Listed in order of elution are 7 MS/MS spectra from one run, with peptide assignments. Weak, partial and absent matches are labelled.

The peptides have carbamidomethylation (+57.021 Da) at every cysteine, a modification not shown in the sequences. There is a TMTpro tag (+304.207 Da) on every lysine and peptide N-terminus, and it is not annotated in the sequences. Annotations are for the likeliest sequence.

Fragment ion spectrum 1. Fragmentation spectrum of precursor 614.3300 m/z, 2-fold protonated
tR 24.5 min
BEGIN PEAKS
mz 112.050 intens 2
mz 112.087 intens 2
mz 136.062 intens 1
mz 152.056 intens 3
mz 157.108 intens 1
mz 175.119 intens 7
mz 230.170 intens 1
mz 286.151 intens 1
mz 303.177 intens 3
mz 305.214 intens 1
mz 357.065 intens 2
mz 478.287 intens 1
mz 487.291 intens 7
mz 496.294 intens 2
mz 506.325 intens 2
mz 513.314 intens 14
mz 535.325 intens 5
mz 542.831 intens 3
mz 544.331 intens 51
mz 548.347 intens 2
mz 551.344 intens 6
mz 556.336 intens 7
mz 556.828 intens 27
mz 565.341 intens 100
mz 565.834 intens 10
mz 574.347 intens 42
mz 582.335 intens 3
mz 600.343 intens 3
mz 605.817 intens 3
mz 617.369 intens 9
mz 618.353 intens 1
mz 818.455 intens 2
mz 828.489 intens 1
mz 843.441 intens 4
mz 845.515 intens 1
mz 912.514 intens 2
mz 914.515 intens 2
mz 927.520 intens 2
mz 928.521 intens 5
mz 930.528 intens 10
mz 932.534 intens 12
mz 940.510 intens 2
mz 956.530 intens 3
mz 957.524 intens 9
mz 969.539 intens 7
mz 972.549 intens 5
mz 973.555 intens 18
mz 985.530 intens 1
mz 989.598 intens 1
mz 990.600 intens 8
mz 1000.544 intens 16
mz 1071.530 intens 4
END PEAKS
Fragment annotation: 112.087 -> R-NH3 immonium, 157.108 -> y1-H2O, 175.119 -> y1, 286.151 -> y2-NH3, 303.177 -> y2, 305.214 -> tag ion, 478.287 -> b6-H3PO4^2, 496.294 -> y4-NH3, 513.314 -> y4, 548.347 -> b2, 565.341 -> precursor-H3PO4^2, 582.335 -> y5-H3PO4, 605.817 -> precursor-NH3^2, 617.369 -> b3-H3PO4
Top hit: SRS[+79.9663]PIQR 75%; SRS[+79.9663]PLQR 15%

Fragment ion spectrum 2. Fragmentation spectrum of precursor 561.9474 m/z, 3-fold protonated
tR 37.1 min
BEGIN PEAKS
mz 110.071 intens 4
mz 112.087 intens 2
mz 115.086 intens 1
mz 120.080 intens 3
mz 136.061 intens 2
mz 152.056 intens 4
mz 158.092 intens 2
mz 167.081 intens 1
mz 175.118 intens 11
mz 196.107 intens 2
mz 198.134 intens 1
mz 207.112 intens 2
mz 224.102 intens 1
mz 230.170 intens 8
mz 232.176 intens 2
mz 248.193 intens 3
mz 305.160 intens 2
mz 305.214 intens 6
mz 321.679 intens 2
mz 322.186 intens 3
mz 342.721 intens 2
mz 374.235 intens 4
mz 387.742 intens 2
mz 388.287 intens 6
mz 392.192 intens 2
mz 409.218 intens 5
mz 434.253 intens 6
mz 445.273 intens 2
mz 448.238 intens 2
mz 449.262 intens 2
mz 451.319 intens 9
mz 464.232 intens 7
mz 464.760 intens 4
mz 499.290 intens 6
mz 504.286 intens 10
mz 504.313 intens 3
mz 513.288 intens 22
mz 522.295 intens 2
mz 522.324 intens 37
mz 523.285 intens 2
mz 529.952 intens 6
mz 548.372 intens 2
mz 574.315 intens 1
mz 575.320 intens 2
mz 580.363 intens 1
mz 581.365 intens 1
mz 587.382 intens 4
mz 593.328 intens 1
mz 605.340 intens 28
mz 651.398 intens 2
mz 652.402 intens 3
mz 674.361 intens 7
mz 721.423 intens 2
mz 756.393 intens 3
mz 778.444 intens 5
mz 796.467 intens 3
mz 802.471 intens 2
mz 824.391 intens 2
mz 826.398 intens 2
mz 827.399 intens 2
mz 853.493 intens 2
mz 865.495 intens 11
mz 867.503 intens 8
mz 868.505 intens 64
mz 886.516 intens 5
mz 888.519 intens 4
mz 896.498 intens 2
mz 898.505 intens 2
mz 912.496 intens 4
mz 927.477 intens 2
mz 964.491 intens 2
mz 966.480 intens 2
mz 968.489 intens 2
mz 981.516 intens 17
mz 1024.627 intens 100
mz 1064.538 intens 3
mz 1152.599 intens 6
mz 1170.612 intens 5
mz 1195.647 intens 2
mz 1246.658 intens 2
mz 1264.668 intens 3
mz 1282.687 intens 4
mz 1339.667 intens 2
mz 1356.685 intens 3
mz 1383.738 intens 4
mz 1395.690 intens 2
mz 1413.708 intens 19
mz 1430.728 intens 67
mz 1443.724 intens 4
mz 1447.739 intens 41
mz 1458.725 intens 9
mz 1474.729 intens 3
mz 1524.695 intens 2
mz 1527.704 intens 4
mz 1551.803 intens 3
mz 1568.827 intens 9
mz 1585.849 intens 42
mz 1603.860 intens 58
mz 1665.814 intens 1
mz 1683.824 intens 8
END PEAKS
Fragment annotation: 110.071 -> H immonium, 112.087 -> R-NH3 immonium, 120.080 -> F immonium, 158.092 -> y1-NH3, 175.118 -> y1, 196.107 -> y3-H2O^2, 305.160 -> y2-NH3, 305.214 -> tag ion, 321.679 -> b3^2, 322.186 -> y2, 392.192 -> y3-NH3, 409.218 -> y3, 434.253 -> b1, 448.238 -> b5-NH3^2, 605.340 -> y5, 674.361 -> y6-H3PO4, 756.393 -> b4, 912.496 -> b5, 981.516 -> b6-H3PO4, 1152.599 -> y10-H3PO4, 1264.668 -> b9-H3PO4, 1683.824 -> precursor
Top hit: EAHNRS[+79.9663]PVSFR 90%

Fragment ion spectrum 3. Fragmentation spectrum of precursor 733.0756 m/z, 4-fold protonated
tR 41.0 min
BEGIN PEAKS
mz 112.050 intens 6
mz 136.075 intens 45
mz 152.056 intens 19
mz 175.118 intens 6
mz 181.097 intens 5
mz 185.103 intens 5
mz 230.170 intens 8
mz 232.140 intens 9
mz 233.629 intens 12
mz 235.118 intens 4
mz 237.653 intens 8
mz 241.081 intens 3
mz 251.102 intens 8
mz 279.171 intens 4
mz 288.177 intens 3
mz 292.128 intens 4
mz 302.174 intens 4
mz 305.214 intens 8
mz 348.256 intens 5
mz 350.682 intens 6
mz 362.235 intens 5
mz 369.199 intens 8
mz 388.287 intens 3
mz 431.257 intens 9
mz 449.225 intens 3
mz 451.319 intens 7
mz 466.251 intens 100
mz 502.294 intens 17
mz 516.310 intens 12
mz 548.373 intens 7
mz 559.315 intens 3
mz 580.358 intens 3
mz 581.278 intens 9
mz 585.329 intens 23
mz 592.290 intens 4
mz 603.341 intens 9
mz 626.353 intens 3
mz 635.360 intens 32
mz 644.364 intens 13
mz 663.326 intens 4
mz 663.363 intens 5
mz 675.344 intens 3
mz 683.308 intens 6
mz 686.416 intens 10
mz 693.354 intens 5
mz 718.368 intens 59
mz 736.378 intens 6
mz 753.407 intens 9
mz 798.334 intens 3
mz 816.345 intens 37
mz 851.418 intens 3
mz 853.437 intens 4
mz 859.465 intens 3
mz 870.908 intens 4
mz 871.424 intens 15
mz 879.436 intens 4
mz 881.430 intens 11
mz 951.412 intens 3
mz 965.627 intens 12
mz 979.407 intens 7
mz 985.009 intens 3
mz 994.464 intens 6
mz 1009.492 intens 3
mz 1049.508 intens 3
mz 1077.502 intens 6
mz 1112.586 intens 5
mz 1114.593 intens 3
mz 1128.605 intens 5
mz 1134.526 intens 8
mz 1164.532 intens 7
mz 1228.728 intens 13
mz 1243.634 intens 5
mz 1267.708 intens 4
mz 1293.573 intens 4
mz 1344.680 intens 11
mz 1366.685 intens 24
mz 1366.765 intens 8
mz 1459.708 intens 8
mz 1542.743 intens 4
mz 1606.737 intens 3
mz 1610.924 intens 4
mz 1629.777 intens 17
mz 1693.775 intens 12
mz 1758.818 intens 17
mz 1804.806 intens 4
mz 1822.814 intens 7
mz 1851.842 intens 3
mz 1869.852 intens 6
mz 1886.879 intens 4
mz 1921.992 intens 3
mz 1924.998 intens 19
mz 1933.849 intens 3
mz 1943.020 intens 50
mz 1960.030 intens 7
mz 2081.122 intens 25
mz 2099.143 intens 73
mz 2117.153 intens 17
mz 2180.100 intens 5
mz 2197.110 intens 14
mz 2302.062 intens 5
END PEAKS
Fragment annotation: 136.075 -> Y immonium, 175.118 -> y1, 185.103 -> y3^2, 232.140 -> y2, 233.629 -> y4^2, 305.214 -> tag ion, 362.235 -> b1, 369.199 -> y3, 431.257 -> b2-H3PO4, 449.225 -> y4-NH3, 466.251 -> y4, 502.294 -> b3-H3PO4, 581.278 -> y5, 603.341 -> b4-H3PO4, 663.363 -> int(DKD), 683.308 -> b4-H2O, 718.368 -> b5-H3PO4, 798.334 -> b5-H2O, 816.345 -> b5, 881.430 -> b6-H3PO4, 951.412 -> a6, 979.407 -> b6, 1009.492 -> b7-H3PO4, 1128.605 -> y7, 1243.634 -> y8, 1344.680 -> y9, 1459.708 -> y10, 1542.743 -> y11-CH4SO, 1606.737 -> y11, 1629.777 -> y12-CH4SO, 1693.775 -> y12, 1758.818 -> y13-CH4SO, 1804.806 -> y13-H2O, 1822.814 -> y13, 1886.879 -> y14-CH4SO, 1933.849 -> y14-NH3
Top hit: GS[+79.9663]ATDYQESM[+15.9949]DTDKDDPHGR 99%

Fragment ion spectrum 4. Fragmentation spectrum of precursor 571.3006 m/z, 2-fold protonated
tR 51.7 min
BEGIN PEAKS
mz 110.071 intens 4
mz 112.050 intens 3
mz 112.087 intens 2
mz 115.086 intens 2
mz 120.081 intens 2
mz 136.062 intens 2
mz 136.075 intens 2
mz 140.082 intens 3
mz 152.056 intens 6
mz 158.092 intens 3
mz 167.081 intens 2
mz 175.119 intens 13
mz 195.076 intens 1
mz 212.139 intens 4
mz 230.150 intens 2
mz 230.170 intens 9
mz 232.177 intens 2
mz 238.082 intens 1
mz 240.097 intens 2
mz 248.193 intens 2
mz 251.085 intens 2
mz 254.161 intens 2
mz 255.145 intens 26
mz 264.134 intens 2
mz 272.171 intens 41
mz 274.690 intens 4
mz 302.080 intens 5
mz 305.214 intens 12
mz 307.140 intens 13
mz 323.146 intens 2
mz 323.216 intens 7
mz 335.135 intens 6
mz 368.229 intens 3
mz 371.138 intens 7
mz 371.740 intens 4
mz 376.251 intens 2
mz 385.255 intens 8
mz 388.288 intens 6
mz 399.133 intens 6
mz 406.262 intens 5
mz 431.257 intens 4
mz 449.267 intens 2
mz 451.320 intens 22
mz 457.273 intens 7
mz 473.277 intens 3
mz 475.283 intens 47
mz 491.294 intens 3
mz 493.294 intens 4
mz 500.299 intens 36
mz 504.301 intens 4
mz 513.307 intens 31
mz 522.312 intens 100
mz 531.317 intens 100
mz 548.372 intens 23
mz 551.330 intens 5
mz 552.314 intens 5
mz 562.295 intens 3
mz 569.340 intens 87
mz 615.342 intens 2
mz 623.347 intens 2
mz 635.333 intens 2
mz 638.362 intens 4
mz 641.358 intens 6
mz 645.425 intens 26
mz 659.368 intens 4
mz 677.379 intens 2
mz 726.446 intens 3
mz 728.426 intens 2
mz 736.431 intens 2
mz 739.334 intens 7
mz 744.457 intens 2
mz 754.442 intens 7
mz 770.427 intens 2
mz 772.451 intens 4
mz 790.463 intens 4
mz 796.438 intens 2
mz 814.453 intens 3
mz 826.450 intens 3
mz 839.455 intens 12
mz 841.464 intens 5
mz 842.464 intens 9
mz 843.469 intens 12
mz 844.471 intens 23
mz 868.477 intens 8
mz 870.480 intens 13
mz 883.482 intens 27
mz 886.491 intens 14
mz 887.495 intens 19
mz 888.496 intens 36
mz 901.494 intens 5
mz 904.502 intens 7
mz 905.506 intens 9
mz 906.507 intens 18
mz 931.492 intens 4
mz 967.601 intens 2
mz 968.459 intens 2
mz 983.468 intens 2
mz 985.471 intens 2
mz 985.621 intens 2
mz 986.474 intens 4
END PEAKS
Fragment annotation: 112.087 -> R-NH3 immonium, 158.092 -> y1-NH3, 175.119 -> y1, 254.161 -> y2-H2O, 255.145 -> y2-NH3, 272.171 -> y2, 305.214 -> tag ion, 368.229 -> y3-NH3, 385.255 -> y3, 406.262 -> b1, 475.283 -> b2-H3PO4, 522.312 -> precursor-H3PO4^2, 551.330 -> y5-H2O, 552.314 -> y5-NH3, 562.295 -> precursor-H2O^2, 569.340 -> y5, 638.362 -> y6-H3PO4, 659.368 -> b4-H3PO4, 739.334 -> b4-H2O, 772.451 -> b5-H3PO4
Top hit: TS[+79.9663]PSLPR 99%

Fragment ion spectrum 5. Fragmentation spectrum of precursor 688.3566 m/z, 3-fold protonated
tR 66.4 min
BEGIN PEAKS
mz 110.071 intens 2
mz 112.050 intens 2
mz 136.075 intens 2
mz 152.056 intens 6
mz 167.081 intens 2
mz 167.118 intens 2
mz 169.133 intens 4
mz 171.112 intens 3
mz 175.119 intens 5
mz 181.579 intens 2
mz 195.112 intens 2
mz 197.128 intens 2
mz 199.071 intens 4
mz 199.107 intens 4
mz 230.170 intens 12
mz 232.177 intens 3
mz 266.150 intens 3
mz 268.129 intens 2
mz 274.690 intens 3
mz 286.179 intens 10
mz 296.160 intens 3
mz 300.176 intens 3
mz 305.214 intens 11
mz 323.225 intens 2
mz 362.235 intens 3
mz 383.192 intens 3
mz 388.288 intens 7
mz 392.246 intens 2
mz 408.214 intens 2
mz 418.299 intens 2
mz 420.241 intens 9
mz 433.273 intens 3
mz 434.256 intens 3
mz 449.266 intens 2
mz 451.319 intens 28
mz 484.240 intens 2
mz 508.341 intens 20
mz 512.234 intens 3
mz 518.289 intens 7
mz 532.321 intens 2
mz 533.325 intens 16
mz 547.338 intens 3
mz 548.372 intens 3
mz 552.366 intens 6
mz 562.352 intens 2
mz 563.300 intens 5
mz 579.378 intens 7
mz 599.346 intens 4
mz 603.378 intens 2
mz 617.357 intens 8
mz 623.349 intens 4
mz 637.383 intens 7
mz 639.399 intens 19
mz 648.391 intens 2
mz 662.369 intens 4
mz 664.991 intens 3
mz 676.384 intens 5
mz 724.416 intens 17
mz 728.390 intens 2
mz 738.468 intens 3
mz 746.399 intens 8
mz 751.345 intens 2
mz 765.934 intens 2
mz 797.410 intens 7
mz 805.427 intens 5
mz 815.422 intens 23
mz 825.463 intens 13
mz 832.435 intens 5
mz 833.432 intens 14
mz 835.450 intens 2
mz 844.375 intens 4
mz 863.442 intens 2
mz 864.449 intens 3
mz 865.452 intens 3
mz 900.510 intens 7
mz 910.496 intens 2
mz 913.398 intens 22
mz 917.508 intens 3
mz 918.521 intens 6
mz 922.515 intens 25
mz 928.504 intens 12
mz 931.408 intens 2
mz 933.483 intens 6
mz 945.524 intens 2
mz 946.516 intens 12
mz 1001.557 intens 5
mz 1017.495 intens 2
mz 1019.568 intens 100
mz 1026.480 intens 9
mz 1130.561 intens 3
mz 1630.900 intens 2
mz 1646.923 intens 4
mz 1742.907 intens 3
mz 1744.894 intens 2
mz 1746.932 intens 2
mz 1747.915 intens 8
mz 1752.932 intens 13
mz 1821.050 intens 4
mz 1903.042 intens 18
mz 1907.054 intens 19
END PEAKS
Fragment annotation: 167.118 -> int(PP-CO), 171.112 -> int(PT-CO), 195.112 -> int(PP), 199.107 -> int(PT), 296.160 -> int(PPT), 305.214 -> tag ion, 362.235 -> b1, 383.192 -> int(PPTS), 449.266 -> b2, 451.319 -> y1, 508.341 -> y2, 512.234 -> int(PPTSE), 518.289 -> b3-H3PO4, 617.357 -> b4-H3PO4, 637.383 -> y3, 724.416 -> y4, 746.399 -> b5-H3PO4, 825.463 -> y5, 833.432 -> b6-H3PO4, 844.375 -> b5, 913.398 -> b6-H2O, 922.515 -> y6, 931.408 -> b6, 946.516 -> b7-H3PO4, 1001.557 -> y7-H2O, 1019.568 -> y7, 1026.480 -> b7-H2O
Top hit: GSS[+79.9663]VESLPPTSEGK 95%

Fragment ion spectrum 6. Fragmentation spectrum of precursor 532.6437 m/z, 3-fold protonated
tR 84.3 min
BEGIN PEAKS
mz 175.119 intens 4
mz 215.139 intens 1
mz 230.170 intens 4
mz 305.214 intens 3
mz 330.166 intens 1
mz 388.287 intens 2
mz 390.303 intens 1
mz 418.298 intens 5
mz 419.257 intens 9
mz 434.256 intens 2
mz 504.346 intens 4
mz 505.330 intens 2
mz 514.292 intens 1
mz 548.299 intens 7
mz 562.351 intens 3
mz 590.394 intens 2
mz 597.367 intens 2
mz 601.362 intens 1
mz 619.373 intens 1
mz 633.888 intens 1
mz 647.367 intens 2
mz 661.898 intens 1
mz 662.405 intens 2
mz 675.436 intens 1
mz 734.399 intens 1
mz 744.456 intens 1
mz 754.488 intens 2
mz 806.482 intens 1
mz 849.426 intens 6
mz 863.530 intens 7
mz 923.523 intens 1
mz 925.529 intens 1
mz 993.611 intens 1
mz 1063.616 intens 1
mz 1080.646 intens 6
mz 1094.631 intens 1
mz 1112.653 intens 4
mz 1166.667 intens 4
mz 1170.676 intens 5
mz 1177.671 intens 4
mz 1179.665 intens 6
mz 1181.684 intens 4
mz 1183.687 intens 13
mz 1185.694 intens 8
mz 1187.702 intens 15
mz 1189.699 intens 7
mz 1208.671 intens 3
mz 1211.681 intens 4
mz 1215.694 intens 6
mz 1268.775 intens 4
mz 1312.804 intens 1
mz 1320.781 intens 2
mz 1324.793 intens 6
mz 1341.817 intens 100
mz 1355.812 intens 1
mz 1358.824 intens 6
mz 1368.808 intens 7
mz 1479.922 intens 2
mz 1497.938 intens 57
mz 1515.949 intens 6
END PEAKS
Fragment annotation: 175.119 -> y1, 305.214 -> tag ion, 390.303 -> a1, 418.298 -> b1, 505.330 -> b2, 562.351 -> b3, 590.394 -> y2-NH3, 675.436 -> b4, 744.456 -> b5-H3PO4, 754.488 -> y3, 993.611 -> y6-H3PO4, 1080.646 -> y7-H3PO4
Top hit: LSGLS[+79.9663]FKR 90%

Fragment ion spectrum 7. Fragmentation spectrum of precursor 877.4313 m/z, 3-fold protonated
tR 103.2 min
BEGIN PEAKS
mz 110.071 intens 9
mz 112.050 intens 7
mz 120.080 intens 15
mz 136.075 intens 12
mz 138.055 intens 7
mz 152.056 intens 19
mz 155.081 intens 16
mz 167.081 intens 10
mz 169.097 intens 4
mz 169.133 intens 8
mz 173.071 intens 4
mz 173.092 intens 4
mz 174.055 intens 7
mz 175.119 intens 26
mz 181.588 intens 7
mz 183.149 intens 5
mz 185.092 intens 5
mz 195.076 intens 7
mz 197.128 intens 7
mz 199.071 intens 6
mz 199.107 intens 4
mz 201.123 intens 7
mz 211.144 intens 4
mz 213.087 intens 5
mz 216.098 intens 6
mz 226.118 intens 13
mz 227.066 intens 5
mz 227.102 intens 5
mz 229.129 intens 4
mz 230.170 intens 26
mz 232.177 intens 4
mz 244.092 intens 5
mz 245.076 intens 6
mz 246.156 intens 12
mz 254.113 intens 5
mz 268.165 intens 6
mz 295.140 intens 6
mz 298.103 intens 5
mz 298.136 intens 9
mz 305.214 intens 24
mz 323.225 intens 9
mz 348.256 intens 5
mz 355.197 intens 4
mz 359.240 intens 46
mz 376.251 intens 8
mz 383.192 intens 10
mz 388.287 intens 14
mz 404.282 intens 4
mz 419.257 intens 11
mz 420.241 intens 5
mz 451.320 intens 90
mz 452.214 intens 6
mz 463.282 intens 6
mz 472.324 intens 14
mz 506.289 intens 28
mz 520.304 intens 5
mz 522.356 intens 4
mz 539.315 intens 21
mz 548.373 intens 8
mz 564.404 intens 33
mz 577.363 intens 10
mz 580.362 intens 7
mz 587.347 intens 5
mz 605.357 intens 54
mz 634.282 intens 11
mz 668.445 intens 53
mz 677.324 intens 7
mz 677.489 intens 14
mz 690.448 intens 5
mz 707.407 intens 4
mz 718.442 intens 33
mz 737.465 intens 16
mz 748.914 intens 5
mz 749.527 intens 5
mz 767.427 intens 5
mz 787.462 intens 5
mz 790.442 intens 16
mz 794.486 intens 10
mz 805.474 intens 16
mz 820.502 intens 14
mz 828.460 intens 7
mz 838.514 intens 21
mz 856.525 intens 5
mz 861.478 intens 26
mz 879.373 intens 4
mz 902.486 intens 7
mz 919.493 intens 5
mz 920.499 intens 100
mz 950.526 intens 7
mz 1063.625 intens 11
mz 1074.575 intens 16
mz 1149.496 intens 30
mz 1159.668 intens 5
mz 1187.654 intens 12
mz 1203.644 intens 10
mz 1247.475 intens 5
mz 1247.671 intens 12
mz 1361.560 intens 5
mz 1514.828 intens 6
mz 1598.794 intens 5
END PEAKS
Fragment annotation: 175.119 -> y1, 229.129 -> y2-NH3, 246.156 -> y2, 268.165 -> int(PGL), 305.214 -> tag ion, 359.240 -> y3, 383.192 -> int(DPGL), 419.257 -> b1, 472.324 -> y4, 506.289 -> b2, 577.363 -> a3, 587.347 -> b3-H2O, 605.357 -> b3, 668.445 -> y6, 690.448 -> a4, 718.442 -> b4, 737.465 -> y7-H3PO4, 787.462 -> b5-H2O, 805.474 -> b5, 838.514 -> y8-H3PO4, 902.486 -> b6-H2O, 920.499 -> b6, 1063.625 -> y10-H3PO4, 1074.575 -> b8, 1159.668 -> a9, 1187.654 -> b9
Top hit: NSVLSDPGLDS[+79.9663]PQTS[+79.9663]PVILAR 98%

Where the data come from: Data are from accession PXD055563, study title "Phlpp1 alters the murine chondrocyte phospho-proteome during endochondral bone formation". The sample material stems from Mus musculus. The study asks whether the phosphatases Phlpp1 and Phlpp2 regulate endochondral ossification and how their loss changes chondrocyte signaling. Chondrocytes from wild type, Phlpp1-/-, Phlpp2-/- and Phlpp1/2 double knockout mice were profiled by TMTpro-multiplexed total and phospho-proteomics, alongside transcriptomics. The sample: material: chondrocytes; extract: phosphopeptide enriched (Fe-NTA); fraction: 02. Proteins were proteolysed with trypsin. The instrument used was Orbitrap Fusion Lumos.